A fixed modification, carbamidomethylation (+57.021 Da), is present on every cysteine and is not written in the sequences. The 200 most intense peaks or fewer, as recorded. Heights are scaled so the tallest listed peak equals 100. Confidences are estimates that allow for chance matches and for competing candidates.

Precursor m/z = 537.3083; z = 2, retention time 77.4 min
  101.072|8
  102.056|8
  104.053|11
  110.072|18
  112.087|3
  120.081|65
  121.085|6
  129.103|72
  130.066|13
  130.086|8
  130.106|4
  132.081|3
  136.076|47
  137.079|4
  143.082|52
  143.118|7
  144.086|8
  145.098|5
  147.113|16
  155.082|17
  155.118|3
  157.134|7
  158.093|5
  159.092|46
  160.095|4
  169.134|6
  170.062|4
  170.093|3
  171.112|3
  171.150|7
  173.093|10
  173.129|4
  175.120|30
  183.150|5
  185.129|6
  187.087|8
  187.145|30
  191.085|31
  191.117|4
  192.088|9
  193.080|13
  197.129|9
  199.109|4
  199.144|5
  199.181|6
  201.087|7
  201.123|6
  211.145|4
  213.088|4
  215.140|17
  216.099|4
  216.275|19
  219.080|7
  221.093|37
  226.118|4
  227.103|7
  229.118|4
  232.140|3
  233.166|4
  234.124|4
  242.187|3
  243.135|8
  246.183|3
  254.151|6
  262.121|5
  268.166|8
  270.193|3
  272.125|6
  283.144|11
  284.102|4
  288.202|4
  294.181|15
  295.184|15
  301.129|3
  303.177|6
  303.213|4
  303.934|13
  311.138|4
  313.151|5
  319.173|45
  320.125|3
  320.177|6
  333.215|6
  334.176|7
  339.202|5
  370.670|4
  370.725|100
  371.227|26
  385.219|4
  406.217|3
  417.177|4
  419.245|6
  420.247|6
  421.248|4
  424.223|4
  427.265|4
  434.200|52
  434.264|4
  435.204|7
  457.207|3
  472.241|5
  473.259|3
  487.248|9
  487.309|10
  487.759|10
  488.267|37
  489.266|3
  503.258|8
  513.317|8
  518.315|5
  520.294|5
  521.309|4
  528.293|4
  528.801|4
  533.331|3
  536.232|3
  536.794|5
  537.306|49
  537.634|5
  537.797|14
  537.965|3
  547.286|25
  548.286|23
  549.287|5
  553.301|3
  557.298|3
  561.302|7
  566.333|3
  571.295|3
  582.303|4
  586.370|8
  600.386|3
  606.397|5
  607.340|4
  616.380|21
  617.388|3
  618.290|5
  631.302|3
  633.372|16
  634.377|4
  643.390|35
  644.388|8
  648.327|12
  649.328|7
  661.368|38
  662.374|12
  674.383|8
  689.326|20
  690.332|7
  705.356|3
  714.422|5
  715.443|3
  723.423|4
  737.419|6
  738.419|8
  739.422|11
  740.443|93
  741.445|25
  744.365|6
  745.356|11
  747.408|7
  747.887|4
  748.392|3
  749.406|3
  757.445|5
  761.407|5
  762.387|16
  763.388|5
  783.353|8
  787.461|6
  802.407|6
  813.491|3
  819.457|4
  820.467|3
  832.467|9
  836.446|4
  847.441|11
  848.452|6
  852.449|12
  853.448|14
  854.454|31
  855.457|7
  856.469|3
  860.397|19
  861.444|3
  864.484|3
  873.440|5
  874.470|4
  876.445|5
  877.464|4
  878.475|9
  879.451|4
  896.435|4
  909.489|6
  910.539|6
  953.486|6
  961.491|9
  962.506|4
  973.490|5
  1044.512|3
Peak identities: 175.120 -> y1, 288.202 -> y2, 586.370 -> y5, 643.390 -> y6, 740.443 -> y7, 370.725 -> y7++, 427.265 -> y8++, 910.539 -> y9, 221.093 -> b2, 334.176 -> b3, 158.093 -> y1-NH3, 270.193 -> y2-H2O, 723.423 -> y7-NH3, 528.801 -> parent-NH3++, 537.306 -> parent++, 254.151 -> internal-PGV, 268.166 -> internal-GLP, 566.333 -> internal-PGVAQL, 101.072 -> Q immonium, 112.087 -> R-NH3 immonium, 136.076 -> Y immonium, 137.079 -> Y immonium 13C, 371.227 -> y7++ 13C, 644.388 -> y6 13C, 741.445 -> y7 13C
Best candidate: YGLPGVAQLR - 99%
Monoisotopic mass: 1072.6029 Da
Explained intensity: 25%
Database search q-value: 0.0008
Organism: Mus musculus
Order not fixed by the main ion series: V6-Q8
Further peaks fit a co-eluting peptide: SMDGFLSSVK, 2+, precursor 535.76. Ions: 147.113 -> y1, 219.080 -> b2, 246.183 -> y2, 333.215 -> y3, 420.247 -> y4, 533.331 -> y5, 737.419 -> y7, 852.449 -> y8

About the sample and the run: Derived from Mus musculus. Sample details: genotype: wild type; health: healthy. Cleavage enzyme: trypsin. The fragmentation method was HCD, and the measurements were made on Q Exactive HF-X.